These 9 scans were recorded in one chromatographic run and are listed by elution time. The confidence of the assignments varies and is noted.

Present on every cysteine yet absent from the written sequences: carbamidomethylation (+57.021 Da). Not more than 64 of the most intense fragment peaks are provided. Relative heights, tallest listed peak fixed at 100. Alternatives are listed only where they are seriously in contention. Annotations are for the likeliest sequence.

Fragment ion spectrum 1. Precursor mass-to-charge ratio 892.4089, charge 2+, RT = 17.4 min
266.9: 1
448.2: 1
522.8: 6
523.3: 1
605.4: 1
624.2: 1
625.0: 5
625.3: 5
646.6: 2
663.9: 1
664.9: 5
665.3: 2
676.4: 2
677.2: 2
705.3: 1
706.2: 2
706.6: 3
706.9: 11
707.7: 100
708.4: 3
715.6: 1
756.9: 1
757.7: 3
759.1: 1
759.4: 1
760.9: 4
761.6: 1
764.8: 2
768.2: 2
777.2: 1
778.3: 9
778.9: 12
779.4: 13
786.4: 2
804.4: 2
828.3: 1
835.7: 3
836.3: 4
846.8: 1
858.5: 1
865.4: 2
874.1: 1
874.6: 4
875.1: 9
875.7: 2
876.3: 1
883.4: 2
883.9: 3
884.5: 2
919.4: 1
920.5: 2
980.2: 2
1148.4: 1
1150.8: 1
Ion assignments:
m/z 804.4: y7
m/z 865.4: b7
Possible peptides:
* YTNEKNDDKSPSETR (90%)
Share of listed intensity explained: 2% | Bond coverage: 2 of 14

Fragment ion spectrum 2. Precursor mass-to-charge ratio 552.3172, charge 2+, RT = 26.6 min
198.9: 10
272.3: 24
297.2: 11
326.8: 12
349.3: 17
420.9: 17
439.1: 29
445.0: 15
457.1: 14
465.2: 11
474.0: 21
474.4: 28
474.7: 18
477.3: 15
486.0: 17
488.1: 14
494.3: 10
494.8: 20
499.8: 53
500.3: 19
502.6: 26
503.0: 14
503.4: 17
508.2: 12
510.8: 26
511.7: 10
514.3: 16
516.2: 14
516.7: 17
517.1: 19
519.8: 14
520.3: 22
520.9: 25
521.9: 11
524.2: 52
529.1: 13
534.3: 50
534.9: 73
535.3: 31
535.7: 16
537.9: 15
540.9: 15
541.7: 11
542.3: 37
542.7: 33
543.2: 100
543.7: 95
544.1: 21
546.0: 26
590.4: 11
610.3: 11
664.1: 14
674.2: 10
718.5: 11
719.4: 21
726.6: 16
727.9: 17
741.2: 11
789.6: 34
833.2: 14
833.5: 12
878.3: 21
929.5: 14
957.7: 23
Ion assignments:
m/z 349.3: y3 +AMK
m/z 477.3: y4 +K
m/z 590.4: y5 +I
m/z 718.5: y6 +Q
m/z 789.6: y7 +A
m/z 474.4: y9++ +SA
m/z 503.0: y10++ +G
m/z 514.3: b6
m/z 957.7: b10
m/z 297.2: b4-H2O
m/z 610.3: b7-NH3
m/z 543.2: prec-H2O++
Possible peptides:
* VGSAAQIKAMK (50%)
* VGSAAQLKAMK (50%)
The sequence fits with Ile and with Leu.

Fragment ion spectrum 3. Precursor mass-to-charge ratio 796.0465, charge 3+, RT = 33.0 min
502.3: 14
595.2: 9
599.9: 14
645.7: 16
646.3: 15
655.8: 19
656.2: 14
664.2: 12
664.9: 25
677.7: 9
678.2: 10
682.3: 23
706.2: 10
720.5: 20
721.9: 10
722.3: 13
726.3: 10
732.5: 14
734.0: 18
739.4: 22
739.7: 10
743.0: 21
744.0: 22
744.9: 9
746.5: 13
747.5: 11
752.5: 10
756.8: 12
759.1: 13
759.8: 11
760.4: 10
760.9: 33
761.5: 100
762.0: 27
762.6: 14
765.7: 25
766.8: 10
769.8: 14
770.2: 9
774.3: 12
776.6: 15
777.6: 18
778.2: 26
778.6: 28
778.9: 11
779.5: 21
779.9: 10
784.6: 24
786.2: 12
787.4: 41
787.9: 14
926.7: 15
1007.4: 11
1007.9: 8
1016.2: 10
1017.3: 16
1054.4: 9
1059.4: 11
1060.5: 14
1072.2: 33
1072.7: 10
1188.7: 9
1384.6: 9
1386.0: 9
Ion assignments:
m/z 599.9: y11++
m/z 721.9: y13++ +DE
m/z 1059.4: b9
m/z 1384.6: b12 +EPV
m/z 756.8: b13++ +K
m/z 1007.4: b18++
m/z 787.4: a7
m/z 1072.2: y19++ or b19++
Possible peptides:
* SRTIEVEEDEPVKEGEEGEPK (90%)
Share of listed intensity explained: 13% | Bond coverage: 6 of 20

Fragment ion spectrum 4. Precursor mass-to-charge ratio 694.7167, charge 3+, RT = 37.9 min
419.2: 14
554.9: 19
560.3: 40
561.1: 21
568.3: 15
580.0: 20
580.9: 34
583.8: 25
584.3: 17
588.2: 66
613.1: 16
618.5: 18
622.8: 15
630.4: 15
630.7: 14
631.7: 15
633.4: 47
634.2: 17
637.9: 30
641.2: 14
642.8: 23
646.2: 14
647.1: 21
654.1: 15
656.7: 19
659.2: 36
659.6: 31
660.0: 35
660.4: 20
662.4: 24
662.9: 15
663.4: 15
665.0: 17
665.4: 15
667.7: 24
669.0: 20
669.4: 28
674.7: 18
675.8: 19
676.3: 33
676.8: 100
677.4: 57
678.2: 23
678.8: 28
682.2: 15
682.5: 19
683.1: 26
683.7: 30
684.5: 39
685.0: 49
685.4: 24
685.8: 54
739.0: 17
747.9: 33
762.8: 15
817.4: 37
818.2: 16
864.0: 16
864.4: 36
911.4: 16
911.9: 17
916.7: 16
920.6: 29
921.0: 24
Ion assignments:
m/z 588.2: y6
m/z 817.4: y8 +QT
m/z 676.8: y13++
m/z 864.4: y17++
m/z 920.6: y18++ +I
m/z 583.8: b11++
m/z 633.4: b12++ +V
m/z 747.9: b14++ +QT
Possible peptides:
* NKITSSVHSIVVQTPSGTAR (90%)
Share of listed intensity explained: 23% | Bond coverage: 6 of 19

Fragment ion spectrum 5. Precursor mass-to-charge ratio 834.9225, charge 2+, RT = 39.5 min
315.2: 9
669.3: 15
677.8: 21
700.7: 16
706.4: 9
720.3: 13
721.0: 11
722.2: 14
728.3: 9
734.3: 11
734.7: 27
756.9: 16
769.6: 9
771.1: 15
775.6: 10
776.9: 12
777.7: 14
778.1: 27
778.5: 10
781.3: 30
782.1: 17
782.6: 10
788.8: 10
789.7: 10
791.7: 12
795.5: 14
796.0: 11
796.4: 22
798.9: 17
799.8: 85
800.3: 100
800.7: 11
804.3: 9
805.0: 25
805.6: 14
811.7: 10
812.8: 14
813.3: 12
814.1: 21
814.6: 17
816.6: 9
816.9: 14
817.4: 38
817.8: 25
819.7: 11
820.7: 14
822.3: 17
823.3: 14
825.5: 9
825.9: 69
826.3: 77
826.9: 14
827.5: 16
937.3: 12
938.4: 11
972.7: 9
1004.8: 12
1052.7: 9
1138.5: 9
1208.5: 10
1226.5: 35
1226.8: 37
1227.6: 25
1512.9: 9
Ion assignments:
m/z 1226.8: y11
m/z 677.8: y12++ +Q
m/z 734.7: y13++ +L
m/z 778.1: y14++ +S
m/z 315.2: b3 +NSL
m/z 1138.5: b10
m/z 1208.5: y11-H2O
m/z 826.3: prec-H2O++
Possible peptides:
* NSLQPLNSFHTGPEK (90%)
Share of listed intensity explained: 17% | Bond coverage: 5 of 14

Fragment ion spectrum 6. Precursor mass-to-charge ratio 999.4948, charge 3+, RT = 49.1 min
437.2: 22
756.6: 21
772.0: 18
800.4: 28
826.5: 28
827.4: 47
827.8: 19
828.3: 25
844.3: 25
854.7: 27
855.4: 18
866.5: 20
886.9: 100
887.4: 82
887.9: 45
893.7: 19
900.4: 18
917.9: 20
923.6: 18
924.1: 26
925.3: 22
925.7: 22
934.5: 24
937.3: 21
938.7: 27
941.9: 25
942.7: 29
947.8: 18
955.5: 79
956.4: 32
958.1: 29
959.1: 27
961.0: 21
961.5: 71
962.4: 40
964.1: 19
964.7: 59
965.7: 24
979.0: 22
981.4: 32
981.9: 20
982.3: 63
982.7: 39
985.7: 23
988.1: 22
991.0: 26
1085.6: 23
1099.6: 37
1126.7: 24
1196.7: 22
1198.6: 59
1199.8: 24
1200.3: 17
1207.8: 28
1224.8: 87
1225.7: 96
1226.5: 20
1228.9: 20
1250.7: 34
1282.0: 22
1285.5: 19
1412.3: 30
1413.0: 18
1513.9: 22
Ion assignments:
m/z 437.2: y3 +FDR
m/z 827.4: y7
m/z 955.5: y8 +Q
m/z 1198.6: y10 +DK
m/z 886.9: y15++
m/z 961.5: y25+++
m/z 800.4: b7
m/z 1224.8: b11
m/z 900.4: b16++
m/z 1085.6: b19++ +DKQ
m/z 941.9: b25+++
m/z 1196.7: a11
m/z 956.4: y8 M+1
m/z 1199.8: y10 M+1
Possible peptides:
* DLTVNTRPEVVPYSNIDKQSSESFDR (90%)
Share of listed intensity explained: 31% | Bond coverage: 8 of 25

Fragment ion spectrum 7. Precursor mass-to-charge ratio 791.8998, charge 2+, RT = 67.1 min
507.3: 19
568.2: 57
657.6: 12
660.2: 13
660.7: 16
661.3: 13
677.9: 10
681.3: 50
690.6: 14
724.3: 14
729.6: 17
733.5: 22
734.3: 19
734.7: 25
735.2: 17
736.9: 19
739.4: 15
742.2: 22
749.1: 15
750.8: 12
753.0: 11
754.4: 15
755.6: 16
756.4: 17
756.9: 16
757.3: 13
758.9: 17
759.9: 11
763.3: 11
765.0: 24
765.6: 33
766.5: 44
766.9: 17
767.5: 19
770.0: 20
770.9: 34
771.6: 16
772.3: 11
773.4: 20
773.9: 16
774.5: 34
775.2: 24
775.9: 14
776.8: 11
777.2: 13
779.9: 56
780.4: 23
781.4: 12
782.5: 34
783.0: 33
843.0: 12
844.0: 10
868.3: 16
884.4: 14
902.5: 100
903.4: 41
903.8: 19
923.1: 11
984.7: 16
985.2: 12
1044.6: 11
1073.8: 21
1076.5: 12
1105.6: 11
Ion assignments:
m/z 507.3: y5
m/z 902.5: y9
m/z 568.2: b7
m/z 681.3: b8 +L
m/z 1076.5: b12
m/z 783.0: prec-H2O++
m/z 903.4: y9 M+1
Possible peptides:
* (pyro)-QIGGDGGLPANLAGMTK (90%)
Share of listed intensity explained: 23% | Bond coverage: 3 of 16

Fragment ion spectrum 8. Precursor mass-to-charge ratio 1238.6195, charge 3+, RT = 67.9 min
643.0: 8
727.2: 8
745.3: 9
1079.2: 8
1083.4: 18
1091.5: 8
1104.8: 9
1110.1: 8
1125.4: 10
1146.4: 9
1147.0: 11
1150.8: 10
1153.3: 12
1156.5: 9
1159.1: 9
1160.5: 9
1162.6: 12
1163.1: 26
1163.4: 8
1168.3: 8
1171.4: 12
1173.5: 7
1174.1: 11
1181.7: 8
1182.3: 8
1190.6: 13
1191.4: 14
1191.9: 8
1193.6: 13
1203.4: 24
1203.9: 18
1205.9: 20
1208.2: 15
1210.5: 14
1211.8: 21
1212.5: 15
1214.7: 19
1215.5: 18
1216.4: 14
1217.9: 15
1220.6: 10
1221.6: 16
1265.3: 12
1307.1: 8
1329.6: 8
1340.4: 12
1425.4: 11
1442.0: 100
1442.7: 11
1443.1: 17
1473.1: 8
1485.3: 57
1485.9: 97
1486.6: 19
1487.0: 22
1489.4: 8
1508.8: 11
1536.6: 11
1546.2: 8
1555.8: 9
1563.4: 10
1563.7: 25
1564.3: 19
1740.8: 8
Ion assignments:
m/z 1214.7: y23++
m/z 1442.0: y27++
m/z 1485.3: y28++ +S
m/z 1563.4: y30++ +GV
m/z 1104.8: y32+++ +DA
m/z 745.3: b7
m/z 1563.7: b14
m/z 727.2: b7-H2O
Possible peptides:
* CLEDAGVSPEEVNYINAHATSTLAGDLAEINAIKK (60%)

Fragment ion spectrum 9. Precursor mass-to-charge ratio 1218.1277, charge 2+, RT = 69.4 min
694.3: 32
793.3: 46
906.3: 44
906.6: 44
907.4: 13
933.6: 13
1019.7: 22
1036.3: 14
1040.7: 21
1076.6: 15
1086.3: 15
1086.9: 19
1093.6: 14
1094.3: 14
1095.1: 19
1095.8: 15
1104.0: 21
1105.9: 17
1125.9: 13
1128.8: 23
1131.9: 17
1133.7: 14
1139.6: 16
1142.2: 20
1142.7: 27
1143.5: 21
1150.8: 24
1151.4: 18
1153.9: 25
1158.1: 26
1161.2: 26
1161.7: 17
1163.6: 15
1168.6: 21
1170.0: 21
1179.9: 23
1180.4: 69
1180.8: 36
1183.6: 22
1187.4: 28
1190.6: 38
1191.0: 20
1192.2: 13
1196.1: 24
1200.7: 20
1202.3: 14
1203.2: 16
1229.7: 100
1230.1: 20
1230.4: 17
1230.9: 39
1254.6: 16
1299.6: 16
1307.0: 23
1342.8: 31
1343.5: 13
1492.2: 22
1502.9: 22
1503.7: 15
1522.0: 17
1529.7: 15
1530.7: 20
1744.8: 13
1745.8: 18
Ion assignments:
m/z 694.3: y7
m/z 793.3: y8 +V
m/z 906.6: y9 +L
m/z 1019.7: y10 +I
m/z 1229.7: y12 +PL
m/z 1342.8: y13 +L
m/z 1502.9: y14 +C
m/z 1744.8: y16 +NQ
m/z 1040.7: y19++ +YAT
m/z 1161.7: y21++ +IE
m/z 933.6: b8
m/z 1093.6: b9 +C
m/z 1529.7: b13
m/z 1076.6: b9-NH3
m/z 1503.7: y14 M+1
m/z 1745.8: y16 M+1
Possible peptides:
* LIEYATNQCLPLILVCSSGGAR (90%)
Share of listed intensity explained: 30% | Bond coverage: 10 of 21

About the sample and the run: The sample material stems from Arabidopsis thaliana. The study searches for proteins interacting with ARGONAUTE 1 (AGO1) in Arabidopsis seedlings grown under copper deficiency or copper sufficiency. Twin-Strep-tagged AGO1 complexes from independent transgenic lines were affinity purified and identified by tandem MS, with a TST-GFP line as a control for nonspecific binding. Recorded for this sample: strain: Col-0; material: seedlings; time: 12 days growth; extract: Strep-Tactin affinity purification of TST-AGO1 complexes. Protease: trypsin. Run on Orbitrap Fusion, fragmented with CID. Fragment m/z values are accurate only to about 0.5.